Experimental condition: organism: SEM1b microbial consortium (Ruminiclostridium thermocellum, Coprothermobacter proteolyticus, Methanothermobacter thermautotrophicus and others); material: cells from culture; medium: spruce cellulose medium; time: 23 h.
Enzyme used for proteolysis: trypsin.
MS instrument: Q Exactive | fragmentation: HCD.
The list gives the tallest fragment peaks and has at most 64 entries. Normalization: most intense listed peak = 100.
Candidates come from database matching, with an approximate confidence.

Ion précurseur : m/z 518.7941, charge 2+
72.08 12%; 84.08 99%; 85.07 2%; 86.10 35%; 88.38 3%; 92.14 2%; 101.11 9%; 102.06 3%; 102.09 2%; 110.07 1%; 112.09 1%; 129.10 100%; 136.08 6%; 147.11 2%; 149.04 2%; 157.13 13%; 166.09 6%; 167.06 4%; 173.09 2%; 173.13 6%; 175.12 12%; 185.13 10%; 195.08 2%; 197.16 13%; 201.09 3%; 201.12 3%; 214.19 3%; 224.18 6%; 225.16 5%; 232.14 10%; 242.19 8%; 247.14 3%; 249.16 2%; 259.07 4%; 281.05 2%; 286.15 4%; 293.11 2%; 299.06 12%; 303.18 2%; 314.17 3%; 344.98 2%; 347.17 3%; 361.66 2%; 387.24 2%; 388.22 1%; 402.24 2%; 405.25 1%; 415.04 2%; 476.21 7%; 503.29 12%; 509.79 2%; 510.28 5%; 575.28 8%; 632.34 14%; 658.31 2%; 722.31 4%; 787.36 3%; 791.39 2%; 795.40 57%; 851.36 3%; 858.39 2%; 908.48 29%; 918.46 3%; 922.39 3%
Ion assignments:
175.12: y1
303.18: y2
402.24: y3
503.29: y4
632.34: y5
795.40: y6
908.48: y7
242.19: b2
405.25: b3
286.15: y2-NH3
224.18: b2-H2O
225.16: b2-NH3
387.24: b3-H2O
388.22: b3-NH3
101.11: a1
214.19: a2
509.79: p-H2O²⁺
510.28: p-NH3²⁺
72.08: V immonium
84.08: K-NH3 immonium
86.10: L/I immonium
102.06: E immonium
112.09: R-NH3 immonium
136.08: Y immonium
ID: KLYETVQR - confident
Error: +2.3 ppm; Organism: Coprothermobacter proteolyticus; Measured neutral mass: 1035.574 Da
Probable second peptide in the scan: LAEM[Oxidation]VEDGR (2+), giving b2 185.13, y2 232.14, b3 314.17, y3 347.17, y4 476.21, y5 575.28, y6 722.31, y7 851.36, y8 922.39